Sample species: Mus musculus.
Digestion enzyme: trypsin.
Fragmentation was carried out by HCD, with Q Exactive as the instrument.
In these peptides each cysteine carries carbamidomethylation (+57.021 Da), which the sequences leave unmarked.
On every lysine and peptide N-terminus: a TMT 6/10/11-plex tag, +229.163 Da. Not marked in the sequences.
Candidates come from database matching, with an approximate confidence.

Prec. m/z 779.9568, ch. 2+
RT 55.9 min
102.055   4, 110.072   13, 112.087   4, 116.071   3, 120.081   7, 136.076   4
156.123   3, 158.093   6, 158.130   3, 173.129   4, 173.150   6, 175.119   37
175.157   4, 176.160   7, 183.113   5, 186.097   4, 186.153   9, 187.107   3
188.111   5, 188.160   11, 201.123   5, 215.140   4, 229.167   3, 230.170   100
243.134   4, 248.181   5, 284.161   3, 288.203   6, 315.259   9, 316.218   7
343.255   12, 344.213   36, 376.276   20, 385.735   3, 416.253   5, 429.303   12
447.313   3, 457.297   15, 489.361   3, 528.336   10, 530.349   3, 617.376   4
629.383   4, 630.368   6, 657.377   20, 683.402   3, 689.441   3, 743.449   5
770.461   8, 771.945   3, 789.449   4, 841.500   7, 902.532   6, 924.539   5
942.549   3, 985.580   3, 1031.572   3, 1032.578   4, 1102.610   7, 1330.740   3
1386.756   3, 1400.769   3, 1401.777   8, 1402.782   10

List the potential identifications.
1) NIAELATLSLER (confidence 99%)

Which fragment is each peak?
230.170,tag ion
175.119,y_1
344.213,b_1
657.377,b_4
457.297,b_2
429.303,a_2
528.336,b_3
770.461,b_5
1102.610,y_10
841.500,b_6
316.218,a_1
902.532,y_8
158.093,y_1-NH3
924.539,b_7-H2O
789.449,y_7
102.055,imm. E
629.383,a_4
112.087,imm. R-NH3
942.549,b_7
1031.572,y_9

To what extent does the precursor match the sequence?
Calc. m/z 779.9537, error +3.9 ppm.

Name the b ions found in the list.
b1, b2, b3, b4, b5, b6 and b7.

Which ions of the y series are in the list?
y1, y7, y8, y9 and y10.

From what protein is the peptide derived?
DNA repair endonuclease XPF (Ercc4, Q9QZD4), residues 873 to 884.